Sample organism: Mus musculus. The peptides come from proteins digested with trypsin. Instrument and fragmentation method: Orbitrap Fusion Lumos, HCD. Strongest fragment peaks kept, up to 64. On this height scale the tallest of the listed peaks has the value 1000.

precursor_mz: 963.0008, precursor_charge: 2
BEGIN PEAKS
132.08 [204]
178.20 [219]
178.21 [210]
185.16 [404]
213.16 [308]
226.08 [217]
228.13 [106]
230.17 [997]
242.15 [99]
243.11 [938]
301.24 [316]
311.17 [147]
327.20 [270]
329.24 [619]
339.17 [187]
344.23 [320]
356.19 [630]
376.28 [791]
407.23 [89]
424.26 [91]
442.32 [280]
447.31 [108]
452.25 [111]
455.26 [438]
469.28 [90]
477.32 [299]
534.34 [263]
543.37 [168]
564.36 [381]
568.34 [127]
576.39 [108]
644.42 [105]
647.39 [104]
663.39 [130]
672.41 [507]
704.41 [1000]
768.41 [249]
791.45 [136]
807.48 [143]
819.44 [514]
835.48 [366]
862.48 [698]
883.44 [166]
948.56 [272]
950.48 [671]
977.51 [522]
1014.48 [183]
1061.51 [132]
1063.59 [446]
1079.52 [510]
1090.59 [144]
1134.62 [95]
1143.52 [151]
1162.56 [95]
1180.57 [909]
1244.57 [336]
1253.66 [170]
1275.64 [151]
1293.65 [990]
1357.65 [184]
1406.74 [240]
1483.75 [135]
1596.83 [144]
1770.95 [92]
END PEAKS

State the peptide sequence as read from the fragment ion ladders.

Precursor m/z 963.0008, charge 2+, neutral mass 1923.987 Da.

y ladder (C-terminus first), start = water + proton (19.018):
y1 376.28: +357.26 = K(+229.16)
y2 477.32: +101.04 = T
y3 564.36: +87.04 = S
y5 768.41: +204.05 = a gap that could be G + M(+15.99)
y6 883.44: +115.03 = D
y7 1014.48: +131.04 = M
y8 1143.52: +129.04 = E
y9 1244.57: +101.05 = T
y10 1357.65: +113.08 = L/I
Remainder from the last y ion to MH+: 567.34 = an open gap

From a start of one proton (1.007), the b ions read from the N-terminal end:
b2 213.16: +212.15 = a gap that could be L/I + V
b3 327.20: +114.04 = N
b4 455.26: +128.06 = Q
b5 568.34: +113.08 = L/I

Partial sequence: [gap 212.15]NQLLTEMD[gap 204.05]STK[TMT6plex]. Any L could be I.

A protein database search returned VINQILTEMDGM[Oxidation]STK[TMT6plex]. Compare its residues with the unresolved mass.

212.15: VI, 212.152 by calculation
204.05: GM[Oxidation], 204.057 by calculation
Calculated mass 1923.985 Da; observed 1923.987 Da.

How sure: very high, 99%
Labelled peaks: y(5)-64 at 704.41, whole tag at 230.17, y(10)-64 at 1293.65, y(9)-64 at 1180.57, y(1) at 376.28, y(7)-64 at 950.48, int INQ at 356.19, y(6)-64 at 819.44, y(8)-64 at 1079.52, b(4) at 455.26, a(2) at 185.16, y(3) at 564.36, y(9) at 1244.57, b(2) at 213.16, y(2) at 477.32, b(3) at 327.20, y(5) at 768.41, y(11)-64 at 1406.74, y(10) at 1357.65, y(7) at 1014.48, y(6) at 883.44, y(8) at 1143.52, b(5) at 568.34, y(4)-64 at 647.39, int INQI at 469.28